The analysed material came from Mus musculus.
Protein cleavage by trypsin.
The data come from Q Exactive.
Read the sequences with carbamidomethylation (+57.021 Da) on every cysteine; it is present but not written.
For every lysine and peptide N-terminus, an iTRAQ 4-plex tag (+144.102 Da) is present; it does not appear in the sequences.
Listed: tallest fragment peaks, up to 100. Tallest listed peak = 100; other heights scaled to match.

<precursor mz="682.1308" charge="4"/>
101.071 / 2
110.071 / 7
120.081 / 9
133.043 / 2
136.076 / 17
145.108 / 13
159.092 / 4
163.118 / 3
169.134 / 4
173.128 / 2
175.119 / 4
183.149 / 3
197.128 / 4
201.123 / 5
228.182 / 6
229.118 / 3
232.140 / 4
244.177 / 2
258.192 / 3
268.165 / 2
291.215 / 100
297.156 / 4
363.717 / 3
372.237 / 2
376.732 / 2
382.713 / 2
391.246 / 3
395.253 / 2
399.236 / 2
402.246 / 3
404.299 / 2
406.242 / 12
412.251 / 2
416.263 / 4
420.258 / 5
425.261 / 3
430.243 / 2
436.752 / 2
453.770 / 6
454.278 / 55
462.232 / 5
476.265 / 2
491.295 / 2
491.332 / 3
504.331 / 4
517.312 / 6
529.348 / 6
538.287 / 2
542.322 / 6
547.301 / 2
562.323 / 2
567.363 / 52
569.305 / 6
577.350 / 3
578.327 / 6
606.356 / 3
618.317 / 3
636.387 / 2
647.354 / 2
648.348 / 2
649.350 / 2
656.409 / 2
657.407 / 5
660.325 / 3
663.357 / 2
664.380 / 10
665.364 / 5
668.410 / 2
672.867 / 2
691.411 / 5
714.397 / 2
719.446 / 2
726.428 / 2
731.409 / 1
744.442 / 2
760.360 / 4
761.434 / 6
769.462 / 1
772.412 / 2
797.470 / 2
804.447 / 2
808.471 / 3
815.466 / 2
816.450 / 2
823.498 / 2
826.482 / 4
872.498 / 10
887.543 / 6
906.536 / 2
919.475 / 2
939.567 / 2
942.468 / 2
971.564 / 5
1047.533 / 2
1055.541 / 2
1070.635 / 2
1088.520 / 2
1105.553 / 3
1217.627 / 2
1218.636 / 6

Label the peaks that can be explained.
291.215,y1
454.278,y2
567.363,y3
668.410,y4
769.462,y5
826.482,y6
939.567,y7
258.192,b1
416.263,b3
529.348,b4
657.407,b5
744.442,b6
815.466,b7
872.498,b8
971.564,b9
1070.635,b10
808.471,y6-H2O
726.428,b6-H2O
797.470,b7-H2O
297.156,PAQ internal
101.071,imm. Q
136.076,imm. Y
145.108,whole tag

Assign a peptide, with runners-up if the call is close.
ISALQSAGVVVSM[Oxidation]SPAQLGTTIYK (99%)

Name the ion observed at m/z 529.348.
m/z 529.348 is due to b4, that is, the first 4 residues (ISAL), charge 1+.

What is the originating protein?
Succinate--CoA ligase [ADP/GDP-forming] subunit alpha, mitochondrial (Suclg1, Q9WUM5), residues 315 to 338.

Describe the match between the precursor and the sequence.
A theoretical m/z of 682.1317 puts the error at -1.3 ppm.